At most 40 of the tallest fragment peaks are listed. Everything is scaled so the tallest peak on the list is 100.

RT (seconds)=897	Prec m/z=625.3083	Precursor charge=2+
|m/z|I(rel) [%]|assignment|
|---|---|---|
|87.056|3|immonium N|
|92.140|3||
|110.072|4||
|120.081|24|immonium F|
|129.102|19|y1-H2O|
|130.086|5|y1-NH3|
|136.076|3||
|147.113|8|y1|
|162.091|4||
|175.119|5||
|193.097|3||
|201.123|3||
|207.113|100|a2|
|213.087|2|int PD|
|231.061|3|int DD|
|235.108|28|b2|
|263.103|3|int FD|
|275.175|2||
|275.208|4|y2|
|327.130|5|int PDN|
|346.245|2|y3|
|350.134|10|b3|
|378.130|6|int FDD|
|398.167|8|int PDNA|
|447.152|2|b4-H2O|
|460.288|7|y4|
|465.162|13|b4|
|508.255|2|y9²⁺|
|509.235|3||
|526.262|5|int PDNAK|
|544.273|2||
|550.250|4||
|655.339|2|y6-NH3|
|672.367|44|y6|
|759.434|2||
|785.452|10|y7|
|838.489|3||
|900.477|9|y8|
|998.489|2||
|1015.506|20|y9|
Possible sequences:
#1 SFDDLPDNAKK - confident, 99%
Formula: C54H84N14O20 | Calculated monoisotopic mass: 1248.5986 Da | Error: +2.7 ppm | Explained intensity: 89% | Bond coverage: 8 of 10 | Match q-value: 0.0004 | Precursor neutral mass: 1248.602 Da | Residues the ladder does not order: S1-F2, P6-D7

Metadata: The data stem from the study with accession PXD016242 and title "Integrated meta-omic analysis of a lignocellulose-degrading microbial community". Sample conditions: organism: SEM1b microbial consortium (Ruminiclostridium thermocellum, Coprothermobacter proteolyticus, Methanothermobacter thermautotrophicus and others); material: cells from culture; medium: spruce cellulose medium; time: 38 h. Protein cleavage by trypsin. Spectra from Q Exactive, fragmentation method HCD.